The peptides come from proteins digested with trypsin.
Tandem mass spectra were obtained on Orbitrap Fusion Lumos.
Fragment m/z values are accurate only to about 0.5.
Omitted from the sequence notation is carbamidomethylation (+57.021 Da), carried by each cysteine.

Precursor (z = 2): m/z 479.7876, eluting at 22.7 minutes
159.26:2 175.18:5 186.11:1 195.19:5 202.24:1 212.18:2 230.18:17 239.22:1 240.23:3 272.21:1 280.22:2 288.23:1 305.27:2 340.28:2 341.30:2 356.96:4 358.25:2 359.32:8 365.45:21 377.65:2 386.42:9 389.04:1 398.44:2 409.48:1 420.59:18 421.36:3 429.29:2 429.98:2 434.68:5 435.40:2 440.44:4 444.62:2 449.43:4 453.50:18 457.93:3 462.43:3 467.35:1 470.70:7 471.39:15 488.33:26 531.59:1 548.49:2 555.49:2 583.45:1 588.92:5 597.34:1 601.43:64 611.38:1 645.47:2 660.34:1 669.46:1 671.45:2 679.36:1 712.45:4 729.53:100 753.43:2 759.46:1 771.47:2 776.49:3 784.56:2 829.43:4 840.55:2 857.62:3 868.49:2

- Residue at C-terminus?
  Arginine, written R.

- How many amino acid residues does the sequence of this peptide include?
  Length: 8 residues.

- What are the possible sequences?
  TQKLEAIR
Assignment confidence: high, 99%

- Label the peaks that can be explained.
  175.18 = y1+ | 212.18 = b2-H2O+ | 230.18 = b2+ | 340.28 = b3-H2O+ | 358.25 = b3+ | 359.32 = y3+ | 365.45 = y6++ | 420.59 = y7-H2O++ | 488.33 = y4+ | 601.43 = y5+ | 712.45 = y6-NH3+ | 729.53 = y6+ | 840.55 = y7-NH3+ | 857.62 = y7+

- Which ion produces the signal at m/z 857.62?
  m/z 857.62, ion y7+, the last 7 residues (QKLEAIR), charge 1+.